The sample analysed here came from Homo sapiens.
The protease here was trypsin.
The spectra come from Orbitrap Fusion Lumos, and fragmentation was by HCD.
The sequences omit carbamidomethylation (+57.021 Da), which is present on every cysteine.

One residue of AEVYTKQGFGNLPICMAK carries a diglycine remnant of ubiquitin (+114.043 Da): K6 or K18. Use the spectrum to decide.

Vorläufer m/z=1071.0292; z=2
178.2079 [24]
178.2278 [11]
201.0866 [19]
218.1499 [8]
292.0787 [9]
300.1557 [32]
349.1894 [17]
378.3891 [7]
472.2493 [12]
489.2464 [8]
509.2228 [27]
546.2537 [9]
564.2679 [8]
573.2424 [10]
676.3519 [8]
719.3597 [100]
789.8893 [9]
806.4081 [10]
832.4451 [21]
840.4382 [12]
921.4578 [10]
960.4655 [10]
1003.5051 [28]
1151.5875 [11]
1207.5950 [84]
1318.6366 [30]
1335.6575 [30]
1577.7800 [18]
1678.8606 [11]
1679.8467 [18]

For y(6) at 719.3597, y(11) at 1207.5950 and y(12) at 1335.6575, K6 gives a match and placement on K18 gives none. Site = K6; peptide = AEVYTK(+114.04)QGFGNLPICMAK.

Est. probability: 99%
Ions assigned:
m/z 201.0866: b(2)
m/z 218.1499: y(2)
m/z 292.0787: int(CM)
m/z 300.1557: b(3)
m/z 349.1894: y(3)
m/z 472.2493: int(TK(+114.04)Q)
m/z 509.2228: y(4)
m/z 546.2537: b(5)-18
m/z 564.2679: b(5)
m/z 719.3597: y(6)
m/z 806.4081: b(6)
m/z 832.4451: y(7)
m/z 921.4578: y(15)(2+)
m/z 1003.5051: y(9)
m/z 1207.5950: y(11)
m/z 1318.6366: y(12)-17
m/z 1335.6575: y(12)
m/z 1577.7800: y(13)
m/z 1678.8606: y(14)